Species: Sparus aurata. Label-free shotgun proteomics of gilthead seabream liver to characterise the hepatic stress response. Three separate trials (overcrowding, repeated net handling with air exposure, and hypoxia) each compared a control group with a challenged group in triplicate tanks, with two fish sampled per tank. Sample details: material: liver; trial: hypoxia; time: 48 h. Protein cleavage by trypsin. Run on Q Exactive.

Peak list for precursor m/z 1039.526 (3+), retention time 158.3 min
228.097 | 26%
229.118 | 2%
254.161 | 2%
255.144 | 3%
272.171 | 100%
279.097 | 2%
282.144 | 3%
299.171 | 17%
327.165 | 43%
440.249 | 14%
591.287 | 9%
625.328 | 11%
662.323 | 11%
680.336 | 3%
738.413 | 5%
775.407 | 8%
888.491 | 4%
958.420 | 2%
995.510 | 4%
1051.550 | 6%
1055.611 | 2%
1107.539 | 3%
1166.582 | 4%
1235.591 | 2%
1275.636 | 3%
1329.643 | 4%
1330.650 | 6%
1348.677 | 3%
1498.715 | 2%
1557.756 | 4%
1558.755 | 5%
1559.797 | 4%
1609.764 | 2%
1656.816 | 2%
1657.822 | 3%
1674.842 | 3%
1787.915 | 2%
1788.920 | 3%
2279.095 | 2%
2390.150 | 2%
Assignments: 272.171 [y2], 591.287 [y5], 662.323 [y6], 775.407 [y7], 888.491 [y8], 1051.550 [y9], 1166.582 [y10], 1329.643 [y11], 1557.756 [y13], 1656.816 [y14], 228.097 [b2], 327.165 [b3], 440.249 [b4], 625.328 [b6], 738.413 [b7], 995.510 [b9], 1674.842 [b16], 1787.915 [b17], 254.161 [y2-18], 255.144 [y2-17], 1330.650 [y24-17^2+], 1657.822 [b16-17], 299.171 [a3], 229.118 [int(DI)], 279.097 [int(YD)], 1558.755 [y13 13C], 1788.920 [b17 13C]
First choice: [+42.0106]-ANVLQGIQEIGSHAVDIYDYLLAGFDPR 99%
Elemental formula: C141H214N36O44 | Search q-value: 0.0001 | Residues whose order the peaks leave open: A1-N2, Q5-G6, Q8-E9, I10-A14, G24-D26, P27-R28